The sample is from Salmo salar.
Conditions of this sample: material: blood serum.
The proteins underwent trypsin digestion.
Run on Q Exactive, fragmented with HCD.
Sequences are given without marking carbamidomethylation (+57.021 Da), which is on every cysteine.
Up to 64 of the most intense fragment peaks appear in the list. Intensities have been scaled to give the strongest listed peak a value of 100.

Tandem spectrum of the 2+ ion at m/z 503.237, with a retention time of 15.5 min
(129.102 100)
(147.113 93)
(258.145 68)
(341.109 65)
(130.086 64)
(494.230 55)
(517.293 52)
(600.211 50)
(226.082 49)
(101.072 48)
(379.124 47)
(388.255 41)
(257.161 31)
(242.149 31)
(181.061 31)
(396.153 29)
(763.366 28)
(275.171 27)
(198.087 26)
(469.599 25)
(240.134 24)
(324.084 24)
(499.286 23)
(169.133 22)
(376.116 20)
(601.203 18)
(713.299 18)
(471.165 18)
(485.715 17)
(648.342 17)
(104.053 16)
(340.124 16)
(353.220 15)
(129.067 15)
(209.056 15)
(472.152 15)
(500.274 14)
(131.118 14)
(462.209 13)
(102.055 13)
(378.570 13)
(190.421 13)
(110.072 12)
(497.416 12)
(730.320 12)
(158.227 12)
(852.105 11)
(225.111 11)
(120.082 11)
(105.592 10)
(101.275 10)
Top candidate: QNDMELQK
Estimated confidence: near certain, 99%
Mods: none
Chemical formula: C40H68N12O16S
Calculated mass: 1004.4597 Da
Share of listed intensity explained: 67%
From protein: Plasma protease C1 inhibitor isoform X1 (LOC106609962, A0ABM3F5N5)
Order not fixed by the main ion series: Q1-N2
Peak labels:
- 129.102: y(1)-H2O
- 147.113: y(1)
- 258.145: y(2)-NH3
- 341.109: b(3)-NH3
- 130.086: y(1)-NH3
- 494.230: precursor-H2O 2+
- 517.293: y(4)
- 600.211: b(5)-H2O
- 226.082: b(2)-NH3
- 101.072: a(1)
- 388.255: y(3)
- 257.161: y(2)-H2O
- 242.149: int(LQ)
- 763.366: y(6)
- 275.171: y(2)
- 499.286: y(4)-H2O
- 376.116: int(DME)
- 471.165: b(4)-H2O
- 648.342: y(5)
- 104.053: M immonium
- 340.124: b(3)-H2O
- 472.152: b(4)-NH3
- 500.274: y(4)-NH3
- 102.055: E immonium